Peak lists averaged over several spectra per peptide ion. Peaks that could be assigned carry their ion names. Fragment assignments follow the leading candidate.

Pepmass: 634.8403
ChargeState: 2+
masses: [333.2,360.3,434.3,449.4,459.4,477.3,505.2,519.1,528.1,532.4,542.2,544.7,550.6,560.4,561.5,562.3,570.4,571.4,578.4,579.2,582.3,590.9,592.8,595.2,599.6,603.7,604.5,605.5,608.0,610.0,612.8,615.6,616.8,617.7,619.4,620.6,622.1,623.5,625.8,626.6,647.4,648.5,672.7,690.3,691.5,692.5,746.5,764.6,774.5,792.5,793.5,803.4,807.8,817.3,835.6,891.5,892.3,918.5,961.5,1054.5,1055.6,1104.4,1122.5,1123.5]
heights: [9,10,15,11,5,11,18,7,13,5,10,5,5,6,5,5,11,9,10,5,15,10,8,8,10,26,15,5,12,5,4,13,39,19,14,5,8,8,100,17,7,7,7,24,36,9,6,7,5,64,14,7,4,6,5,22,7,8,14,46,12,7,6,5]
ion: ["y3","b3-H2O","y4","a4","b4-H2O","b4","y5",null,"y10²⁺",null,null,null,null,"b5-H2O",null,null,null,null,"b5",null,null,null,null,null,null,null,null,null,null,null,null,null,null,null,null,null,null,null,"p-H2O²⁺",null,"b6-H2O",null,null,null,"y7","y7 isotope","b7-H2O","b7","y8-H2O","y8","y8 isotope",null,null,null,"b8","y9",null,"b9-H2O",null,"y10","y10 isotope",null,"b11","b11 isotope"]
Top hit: LTYVTSVATGEK (high)
Backbone bonds with an ion: 8 of 11
From protein: Lysophospholipase NTE1 (nte1, Q9USJ4)
Taxon: Schizosaccharomyces pombe
Residues whose order the peaks leave open: L1-T2, S6-V7, G10-E11

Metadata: Organism of origin: Schizosaccharomyces pombe. Fragmentation: CID. Expect fragment mass errors of up to 0.5 m/z.